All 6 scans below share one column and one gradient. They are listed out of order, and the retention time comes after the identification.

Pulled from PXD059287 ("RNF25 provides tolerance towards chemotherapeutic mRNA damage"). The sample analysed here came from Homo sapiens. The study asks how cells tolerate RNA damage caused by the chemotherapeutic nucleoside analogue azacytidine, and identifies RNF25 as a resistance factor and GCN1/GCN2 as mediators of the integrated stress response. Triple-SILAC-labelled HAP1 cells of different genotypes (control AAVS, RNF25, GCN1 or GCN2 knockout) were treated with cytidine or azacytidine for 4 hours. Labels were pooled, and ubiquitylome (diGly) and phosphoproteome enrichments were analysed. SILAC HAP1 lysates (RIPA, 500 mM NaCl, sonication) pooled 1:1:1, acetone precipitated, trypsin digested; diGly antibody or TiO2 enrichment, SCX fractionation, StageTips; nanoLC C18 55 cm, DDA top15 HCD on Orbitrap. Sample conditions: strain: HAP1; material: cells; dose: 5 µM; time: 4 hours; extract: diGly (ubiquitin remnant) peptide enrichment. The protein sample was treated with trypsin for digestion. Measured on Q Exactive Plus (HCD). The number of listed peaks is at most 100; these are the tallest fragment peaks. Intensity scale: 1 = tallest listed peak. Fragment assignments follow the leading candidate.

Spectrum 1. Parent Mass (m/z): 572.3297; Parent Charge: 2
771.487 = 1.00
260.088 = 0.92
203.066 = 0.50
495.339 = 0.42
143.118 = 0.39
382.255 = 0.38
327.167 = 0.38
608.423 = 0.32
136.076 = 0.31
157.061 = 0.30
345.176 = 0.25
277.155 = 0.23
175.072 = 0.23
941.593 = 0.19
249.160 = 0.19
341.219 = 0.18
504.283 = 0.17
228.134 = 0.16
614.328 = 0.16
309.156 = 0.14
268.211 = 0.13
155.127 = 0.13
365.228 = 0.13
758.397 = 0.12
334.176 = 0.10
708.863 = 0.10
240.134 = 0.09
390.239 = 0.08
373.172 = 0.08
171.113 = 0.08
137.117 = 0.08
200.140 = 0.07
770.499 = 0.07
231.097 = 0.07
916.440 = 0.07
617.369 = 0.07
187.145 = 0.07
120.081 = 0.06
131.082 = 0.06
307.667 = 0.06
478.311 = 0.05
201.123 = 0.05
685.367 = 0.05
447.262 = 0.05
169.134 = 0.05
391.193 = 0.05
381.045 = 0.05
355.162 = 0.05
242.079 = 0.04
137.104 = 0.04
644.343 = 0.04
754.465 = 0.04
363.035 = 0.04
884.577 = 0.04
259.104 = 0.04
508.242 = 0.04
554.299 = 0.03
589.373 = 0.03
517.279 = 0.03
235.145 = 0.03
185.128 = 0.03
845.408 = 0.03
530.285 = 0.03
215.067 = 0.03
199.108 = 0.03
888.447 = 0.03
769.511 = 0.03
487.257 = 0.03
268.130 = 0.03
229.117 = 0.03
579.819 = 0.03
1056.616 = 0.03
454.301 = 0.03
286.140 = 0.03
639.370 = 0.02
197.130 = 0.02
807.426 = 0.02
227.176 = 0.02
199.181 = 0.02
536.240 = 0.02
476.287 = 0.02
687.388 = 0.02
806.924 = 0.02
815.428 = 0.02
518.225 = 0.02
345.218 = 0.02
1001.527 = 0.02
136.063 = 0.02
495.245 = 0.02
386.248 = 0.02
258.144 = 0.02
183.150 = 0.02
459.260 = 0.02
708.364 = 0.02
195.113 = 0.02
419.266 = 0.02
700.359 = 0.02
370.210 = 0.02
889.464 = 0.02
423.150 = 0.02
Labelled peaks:
y1 +K[+8.0142] 155.127
y2 +L 268.211
y3 +N 382.255
y4 +I 495.339
y5 +I 608.423
y6 +Y 771.487
y6(2+) 386.248
y7 +I 884.577
y8 +G 941.593
y9 +D 1056.616
b2 +SD 203.066
b3 +G 260.088
b4 +I 373.172
b5 +Y 536.240
y1-18 137.117
y3-17 365.228
y4-17 478.311
y6-17 754.465
b3-18 242.079
b4-18 355.162
b5-18 518.225
a2 175.072
a4 345.176
a5 508.242
GI-28 internal 143.118
GI internal 171.113
II-28 internal 199.181
IN-28 internal 200.140
II internal 227.176
IN internal 228.134
IY-28 internal 249.160
IY internal 277.155
DGI internal 286.140
GIY internal 334.176
IIN internal 341.219
IYI internal 390.239
GIYI internal 447.262
IINL internal 454.301
YIIN internal 504.283
imm(Y) 136.076
Putative peptide: SDGIYIINLK[+8.0142] [firm, 99%]
Elution time: 61.6 minutes

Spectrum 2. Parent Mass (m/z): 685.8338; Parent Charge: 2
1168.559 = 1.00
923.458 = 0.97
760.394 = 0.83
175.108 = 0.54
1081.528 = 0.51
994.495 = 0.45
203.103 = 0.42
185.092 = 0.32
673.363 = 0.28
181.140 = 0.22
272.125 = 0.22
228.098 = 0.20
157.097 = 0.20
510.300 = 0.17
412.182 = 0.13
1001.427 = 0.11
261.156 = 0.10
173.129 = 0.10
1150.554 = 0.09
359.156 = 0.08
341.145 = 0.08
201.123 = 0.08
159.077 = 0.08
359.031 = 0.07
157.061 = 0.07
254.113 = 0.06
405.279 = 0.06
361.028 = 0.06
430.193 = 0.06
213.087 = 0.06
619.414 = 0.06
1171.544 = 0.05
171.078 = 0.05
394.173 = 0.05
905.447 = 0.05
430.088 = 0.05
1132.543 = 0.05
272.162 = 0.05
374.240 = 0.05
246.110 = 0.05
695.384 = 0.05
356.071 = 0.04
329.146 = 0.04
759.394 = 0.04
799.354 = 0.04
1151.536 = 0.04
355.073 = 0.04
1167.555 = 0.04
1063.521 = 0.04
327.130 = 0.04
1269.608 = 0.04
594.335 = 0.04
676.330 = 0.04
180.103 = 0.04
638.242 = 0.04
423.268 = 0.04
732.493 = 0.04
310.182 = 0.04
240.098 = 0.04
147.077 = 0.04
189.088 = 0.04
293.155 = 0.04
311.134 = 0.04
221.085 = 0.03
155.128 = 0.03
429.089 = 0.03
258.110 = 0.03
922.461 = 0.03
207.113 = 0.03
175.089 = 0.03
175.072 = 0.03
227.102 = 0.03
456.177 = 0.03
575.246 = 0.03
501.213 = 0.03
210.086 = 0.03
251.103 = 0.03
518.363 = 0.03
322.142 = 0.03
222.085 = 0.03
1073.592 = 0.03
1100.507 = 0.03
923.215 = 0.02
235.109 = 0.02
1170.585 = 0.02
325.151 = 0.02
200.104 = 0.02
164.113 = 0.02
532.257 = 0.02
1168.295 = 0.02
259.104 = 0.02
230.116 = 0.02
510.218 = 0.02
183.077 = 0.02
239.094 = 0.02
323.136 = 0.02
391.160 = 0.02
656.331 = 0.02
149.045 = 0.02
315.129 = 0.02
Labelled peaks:
y1 +R[+6.0201] 181.140
y2 +E 310.182
y3 +L 423.268
y4 +S 510.300
y5 +Y 673.363
y6 +S 760.394
y7 +Y 923.458
y8 +A 994.495
y9 +S 1081.528
y10 +S 1168.559
y11 +T 1269.608
b2 +TT 203.103
y1-17 164.113
y2-17 293.155
y5-17 656.331
y7-18 905.447
y9-18 1063.521
y9-18(2+) 532.257
y10-18 1150.554
y10-17 1151.536
b2-18 185.092
b3-18 272.125
b4-18 359.156
b5-18 430.193
a2 175.108
SS-28 internal 147.077
SS-18 internal 157.061
SA internal 159.077
TS-18 internal 171.078
SL-28 internal 173.129
SS internal 175.072
TS internal 189.088
SL internal 201.123
AY-28 internal 207.113
SSA-18 internal 228.098
AY internal 235.109
SSA internal 246.110
YS internal 251.103
SAY internal 322.142
Putative peptide: TTSSAYSYSLER[+6.0201] [firm, 99%]
Elution time: 37.4 minutes

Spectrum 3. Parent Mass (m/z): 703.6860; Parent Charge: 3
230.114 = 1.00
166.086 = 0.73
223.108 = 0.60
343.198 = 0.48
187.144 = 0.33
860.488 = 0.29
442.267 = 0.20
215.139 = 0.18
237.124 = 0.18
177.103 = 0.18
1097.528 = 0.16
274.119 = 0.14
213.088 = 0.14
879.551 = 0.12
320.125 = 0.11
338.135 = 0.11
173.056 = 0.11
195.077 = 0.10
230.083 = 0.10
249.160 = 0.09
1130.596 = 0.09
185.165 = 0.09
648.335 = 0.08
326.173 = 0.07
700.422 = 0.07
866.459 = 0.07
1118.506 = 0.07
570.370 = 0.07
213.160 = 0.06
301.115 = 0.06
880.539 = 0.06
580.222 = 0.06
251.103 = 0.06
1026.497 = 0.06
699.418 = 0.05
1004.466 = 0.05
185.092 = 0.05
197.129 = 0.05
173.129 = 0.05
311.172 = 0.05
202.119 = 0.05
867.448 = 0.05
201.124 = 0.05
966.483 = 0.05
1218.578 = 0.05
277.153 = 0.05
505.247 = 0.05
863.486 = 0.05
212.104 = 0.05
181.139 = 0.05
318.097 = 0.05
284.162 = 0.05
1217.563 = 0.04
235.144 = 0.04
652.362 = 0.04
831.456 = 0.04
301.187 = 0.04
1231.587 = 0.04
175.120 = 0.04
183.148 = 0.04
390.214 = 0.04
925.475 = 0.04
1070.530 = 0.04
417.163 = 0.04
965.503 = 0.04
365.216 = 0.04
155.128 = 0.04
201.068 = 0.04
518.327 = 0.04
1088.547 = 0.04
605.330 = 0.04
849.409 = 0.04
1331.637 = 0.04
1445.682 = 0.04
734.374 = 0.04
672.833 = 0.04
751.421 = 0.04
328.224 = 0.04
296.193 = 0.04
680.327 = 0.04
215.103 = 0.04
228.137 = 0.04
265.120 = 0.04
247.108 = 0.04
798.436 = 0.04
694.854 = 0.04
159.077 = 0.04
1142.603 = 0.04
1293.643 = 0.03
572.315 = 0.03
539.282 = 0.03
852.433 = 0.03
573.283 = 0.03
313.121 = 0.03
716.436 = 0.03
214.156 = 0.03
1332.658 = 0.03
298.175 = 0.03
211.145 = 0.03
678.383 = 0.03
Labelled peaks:
y1 +F 166.086
y2 +G 223.108
y3 +D 338.135
y9 1088.547
b2 +TQ 230.114
b3 +I 343.198
b4 +V 442.267
b5 +Y 605.330
y3-18 320.125
b2-18 212.104
b2-17 213.088
b3-17 326.173
b9-17 1004.466
a2 202.119
DG internal 173.056
IV-28 internal 185.165
IV internal 213.160
DV internal 215.103
NL internal 228.137
YS internal 251.103
YK[+4.0251] internal 296.193
SDDV internal 417.163
Putative peptide: TQIVYSDDVYK[+4.0251]ENLVDGF [firm, 99%]
Elution time: 67.0 minutes

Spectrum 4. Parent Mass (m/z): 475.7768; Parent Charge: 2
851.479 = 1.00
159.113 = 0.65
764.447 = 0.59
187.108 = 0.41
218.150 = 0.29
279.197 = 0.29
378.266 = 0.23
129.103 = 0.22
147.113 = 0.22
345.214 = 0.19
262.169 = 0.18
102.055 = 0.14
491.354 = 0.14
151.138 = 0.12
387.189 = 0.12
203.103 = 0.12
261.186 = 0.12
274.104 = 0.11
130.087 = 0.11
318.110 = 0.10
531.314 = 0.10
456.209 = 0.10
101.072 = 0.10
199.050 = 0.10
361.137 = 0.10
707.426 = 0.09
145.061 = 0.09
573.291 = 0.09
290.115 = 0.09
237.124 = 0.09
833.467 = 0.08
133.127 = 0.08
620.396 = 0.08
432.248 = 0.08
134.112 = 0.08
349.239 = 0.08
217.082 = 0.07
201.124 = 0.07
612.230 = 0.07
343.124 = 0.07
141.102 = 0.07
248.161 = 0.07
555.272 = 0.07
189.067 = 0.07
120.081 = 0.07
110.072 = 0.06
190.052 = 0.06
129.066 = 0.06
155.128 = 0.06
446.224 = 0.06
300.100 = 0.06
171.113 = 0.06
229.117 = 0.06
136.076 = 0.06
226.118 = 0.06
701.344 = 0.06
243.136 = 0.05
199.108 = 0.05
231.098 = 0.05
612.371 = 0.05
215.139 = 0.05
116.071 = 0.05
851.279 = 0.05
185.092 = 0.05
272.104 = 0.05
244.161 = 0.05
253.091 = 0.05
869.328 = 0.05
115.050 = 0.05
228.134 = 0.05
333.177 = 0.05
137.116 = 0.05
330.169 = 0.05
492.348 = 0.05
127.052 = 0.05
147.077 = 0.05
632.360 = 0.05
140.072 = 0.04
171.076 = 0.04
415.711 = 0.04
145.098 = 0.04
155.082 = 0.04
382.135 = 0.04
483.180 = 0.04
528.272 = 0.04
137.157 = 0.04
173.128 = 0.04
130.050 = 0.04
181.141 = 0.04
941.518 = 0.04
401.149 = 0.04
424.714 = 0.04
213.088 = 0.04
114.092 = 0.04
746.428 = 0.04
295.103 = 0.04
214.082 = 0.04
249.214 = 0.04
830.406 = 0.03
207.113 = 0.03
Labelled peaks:
y1 +K[+4.0251] 151.138
y2 +Q 279.197
y3 +V 378.266
y4 +L 491.354
y5 +E 620.396
y6 +S 707.426
y7 +G 764.447
y8 +S 851.479
b2 +VS 187.108
b6 573.291
y1-18 133.127
y1-17 134.112
y2-18 261.186
y2-17 262.169
y6-18(2+) 345.214
y8-18 833.467
b3-18 226.118
a2 159.113
SG-18 internal 127.052
SG internal 145.061
EL-28 internal 215.139
SE internal 217.082
VQ internal 228.134
EL internal 243.136
GSE internal 274.104
SEL internal 330.169
SGSE internal 361.137
GSEL internal 387.189
imm(Q) 101.072
imm(E) 102.055
Putative peptide: VSGSELVQK[+4.0251] [firm, 99%]
Elution time: 25.8 minutes

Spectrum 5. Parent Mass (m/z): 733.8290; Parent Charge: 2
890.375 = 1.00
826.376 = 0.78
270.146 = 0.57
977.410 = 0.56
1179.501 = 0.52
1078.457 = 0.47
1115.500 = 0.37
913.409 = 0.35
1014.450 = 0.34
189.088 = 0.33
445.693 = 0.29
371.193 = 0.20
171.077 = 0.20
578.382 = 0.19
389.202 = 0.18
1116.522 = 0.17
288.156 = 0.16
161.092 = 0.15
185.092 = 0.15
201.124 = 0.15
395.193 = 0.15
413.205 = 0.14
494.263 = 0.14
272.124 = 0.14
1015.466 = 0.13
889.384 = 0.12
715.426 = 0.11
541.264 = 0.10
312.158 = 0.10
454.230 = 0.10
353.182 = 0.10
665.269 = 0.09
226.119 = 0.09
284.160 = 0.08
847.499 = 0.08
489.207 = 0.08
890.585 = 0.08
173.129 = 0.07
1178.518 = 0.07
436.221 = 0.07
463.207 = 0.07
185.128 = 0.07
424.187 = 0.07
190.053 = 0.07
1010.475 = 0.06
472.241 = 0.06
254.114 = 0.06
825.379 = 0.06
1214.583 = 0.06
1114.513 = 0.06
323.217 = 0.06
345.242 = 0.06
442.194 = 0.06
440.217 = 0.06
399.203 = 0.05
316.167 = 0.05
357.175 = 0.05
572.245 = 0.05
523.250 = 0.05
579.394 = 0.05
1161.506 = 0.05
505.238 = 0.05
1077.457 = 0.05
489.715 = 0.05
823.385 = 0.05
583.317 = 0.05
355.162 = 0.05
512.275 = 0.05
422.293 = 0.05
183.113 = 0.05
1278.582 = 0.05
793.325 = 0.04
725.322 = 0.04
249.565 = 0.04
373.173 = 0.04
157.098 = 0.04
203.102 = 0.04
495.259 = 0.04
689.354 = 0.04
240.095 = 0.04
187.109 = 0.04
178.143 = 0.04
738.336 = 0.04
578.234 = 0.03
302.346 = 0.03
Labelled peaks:
y1 +R[+10.0083] 185.128
y2 +M 316.167
y3 +M[+15.9949] 463.207
y4 +D 578.234
y5 +S 665.269
y6 +Q 793.325
y7 +P 890.375
y7(2+) 445.693
y8 +S 977.410
y8(2+) 489.207
y9 +T 1078.457
y10 +T 1179.501
y11 +V 1278.582
b2 +TS 189.088
b3 +V 288.156
b4 +T 389.202
y3-64 399.203
y7-64 826.376
y8-64 913.409
y10-64 1115.500
y10-18 1161.506
y11-64 1214.583
b2-18 171.077
b3-18 270.146
b4-18 371.193
b5-18 472.241
a2 161.092
prec-17(2+) 725.322
SP-28 internal 157.098
VT-28 internal 173.129
VT-18 internal 183.113
SP internal 185.092
SV internal 187.109
VT internal 201.124
TT internal 203.102
PQ internal 226.119
Putative peptide: TSVTTSPQSDM[+15.9949]MR[+10.0083] [good, 85%]; TSVTTSPQSDMM[+15.9949]R[+10.0083] [speculative, 10%]
The site of the modification is ambiguous.
Elution time: 26.1 minutes

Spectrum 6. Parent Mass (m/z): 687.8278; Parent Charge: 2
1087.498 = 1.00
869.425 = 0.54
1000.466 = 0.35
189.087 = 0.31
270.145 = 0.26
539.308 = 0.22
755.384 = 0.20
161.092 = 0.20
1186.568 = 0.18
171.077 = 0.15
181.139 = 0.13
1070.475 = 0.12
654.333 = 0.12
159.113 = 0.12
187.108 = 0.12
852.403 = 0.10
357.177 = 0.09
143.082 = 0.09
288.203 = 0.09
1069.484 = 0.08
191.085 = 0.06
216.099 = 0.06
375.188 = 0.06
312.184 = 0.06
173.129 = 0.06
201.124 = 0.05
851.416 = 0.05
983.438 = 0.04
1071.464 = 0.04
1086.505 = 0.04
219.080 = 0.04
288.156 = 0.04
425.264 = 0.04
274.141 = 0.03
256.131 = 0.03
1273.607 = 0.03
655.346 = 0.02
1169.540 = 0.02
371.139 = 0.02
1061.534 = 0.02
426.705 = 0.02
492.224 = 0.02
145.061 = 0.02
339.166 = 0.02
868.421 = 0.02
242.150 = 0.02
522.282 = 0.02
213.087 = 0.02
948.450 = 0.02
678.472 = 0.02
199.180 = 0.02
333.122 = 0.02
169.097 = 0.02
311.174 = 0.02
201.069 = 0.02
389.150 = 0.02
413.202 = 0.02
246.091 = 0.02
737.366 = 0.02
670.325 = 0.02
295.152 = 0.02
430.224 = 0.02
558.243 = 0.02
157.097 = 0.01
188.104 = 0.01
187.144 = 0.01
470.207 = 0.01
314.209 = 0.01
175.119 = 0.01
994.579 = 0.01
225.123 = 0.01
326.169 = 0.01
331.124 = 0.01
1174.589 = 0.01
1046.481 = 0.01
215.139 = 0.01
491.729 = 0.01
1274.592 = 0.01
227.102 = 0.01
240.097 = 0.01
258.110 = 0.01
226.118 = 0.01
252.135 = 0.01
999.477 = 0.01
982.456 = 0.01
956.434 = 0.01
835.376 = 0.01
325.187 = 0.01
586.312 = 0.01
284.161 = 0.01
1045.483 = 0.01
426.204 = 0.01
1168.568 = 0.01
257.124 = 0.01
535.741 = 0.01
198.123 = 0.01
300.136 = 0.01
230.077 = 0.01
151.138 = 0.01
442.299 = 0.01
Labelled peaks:
y1 +R[+6.0201] 181.139
y2 +M 312.184
y3 +L 425.264
y4 +N 539.308
y5 +D 654.333
y6 +T 755.384
y7 +N 869.425
y8 +M 1000.466
y9 +S 1087.498
y10 +V 1186.568
y11 +S 1273.607
b2 +TS 189.087
b3 +V 288.156
b4 +S 375.188
y2-17 295.152
y4-17 522.282
y6-18 737.366
y7-18 851.416
y7-17 852.403
y7-17(2+) 426.705
y8-18 982.456
y8-17 983.438
y8-18(2+) 491.729
y8-17(2+) 492.224
y9-18 1069.484
y9-17 1070.475
y9-17(2+) 535.741
y10-17 1169.540
b2-18 171.077
b3-18 270.145
b4-18 357.177
a2 161.092
SV-28 internal 159.113
SV-18 internal 169.097
SV internal 187.108
NT-28 internal 188.104
SM-28 internal 191.085
SM-18 internal 201.069
NT internal 216.099
SM internal 219.080
DN internal 230.077
MN internal 246.091
SVS-18 internal 256.131
SVS internal 274.141
NTD internal 331.124
SMN internal 333.122
Putative peptide: TSVSMNTDNLMR[+6.0201] [firm, 99%]
Elution time: 43.6 minutes